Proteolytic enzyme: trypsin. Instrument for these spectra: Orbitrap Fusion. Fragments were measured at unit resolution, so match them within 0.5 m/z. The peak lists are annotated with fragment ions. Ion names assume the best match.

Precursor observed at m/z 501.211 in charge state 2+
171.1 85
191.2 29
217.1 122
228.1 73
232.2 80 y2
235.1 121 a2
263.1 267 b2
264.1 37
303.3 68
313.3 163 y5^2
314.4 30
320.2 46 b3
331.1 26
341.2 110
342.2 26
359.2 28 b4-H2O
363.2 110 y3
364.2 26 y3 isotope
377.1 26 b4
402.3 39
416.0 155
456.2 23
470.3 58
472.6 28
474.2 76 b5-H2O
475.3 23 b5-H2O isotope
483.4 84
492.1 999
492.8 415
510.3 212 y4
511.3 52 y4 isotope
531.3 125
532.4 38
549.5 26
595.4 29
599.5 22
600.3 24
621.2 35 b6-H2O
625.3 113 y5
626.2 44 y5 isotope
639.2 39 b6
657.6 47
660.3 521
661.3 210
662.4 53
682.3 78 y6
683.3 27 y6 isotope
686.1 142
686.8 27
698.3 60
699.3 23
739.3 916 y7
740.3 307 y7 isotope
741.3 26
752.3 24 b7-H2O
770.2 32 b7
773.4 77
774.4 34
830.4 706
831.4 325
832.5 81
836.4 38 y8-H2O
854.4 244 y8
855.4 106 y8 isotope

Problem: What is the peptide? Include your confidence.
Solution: FDGGDFMGR
How sure: 0.99
Not ruled out: none close

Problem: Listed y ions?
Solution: y2, y3, y4, y5, y6, y7 and y8.

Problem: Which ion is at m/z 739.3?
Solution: For m/z 739.3, the assignment is y7: the last 7 residues (GGDFMGR), charge 1+.

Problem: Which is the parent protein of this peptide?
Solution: RRM domain-containing protein (KP509_11G096500, A0A8T2TXL3), residues 155 to 163.

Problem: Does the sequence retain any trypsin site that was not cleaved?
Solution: No site was missed.